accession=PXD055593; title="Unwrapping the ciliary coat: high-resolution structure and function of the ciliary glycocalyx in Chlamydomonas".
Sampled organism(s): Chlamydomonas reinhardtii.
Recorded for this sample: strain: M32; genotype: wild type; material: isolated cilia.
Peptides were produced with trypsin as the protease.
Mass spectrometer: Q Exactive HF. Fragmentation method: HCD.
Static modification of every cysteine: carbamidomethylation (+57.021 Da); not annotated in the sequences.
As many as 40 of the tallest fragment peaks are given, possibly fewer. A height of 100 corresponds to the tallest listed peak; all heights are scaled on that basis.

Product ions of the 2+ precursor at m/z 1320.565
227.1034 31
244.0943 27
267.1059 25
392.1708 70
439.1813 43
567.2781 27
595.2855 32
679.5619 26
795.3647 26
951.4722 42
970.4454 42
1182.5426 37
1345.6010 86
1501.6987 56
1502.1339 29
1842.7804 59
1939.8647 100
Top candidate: DGAGDVDAPPEDGVYCAGLFLEGCR
Match confidence: 0.90
Other contenders: none
Mods: only the fixed ones
Chemical formula: C111H166N30O41S2
Calculated monoisotopic mass: 2639.1268 Da
Bond coverage: 7 of 24
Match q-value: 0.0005
Order taken from the database: D1-A3, G4-A8, P9-D12, G13-V14, C16-A17, G18-E22, G23-R25
Identified fragments:
227.1034 31 PE internal
244.0943 27 b3
267.1059 25 n/a
392.1708 70 y3
439.1813 43 PPED internal
567.2781 27 n/a
595.2855 32 n/a
679.5619 26 n/a
795.3647 26 n/a
951.4722 42 y8
970.4454 42 y17++
1182.5426 37 y10
1345.6010 86 y11
1501.6987 56 y13
1502.1339 29 n/a
1842.7804 59 n/a
1939.8647 100 y17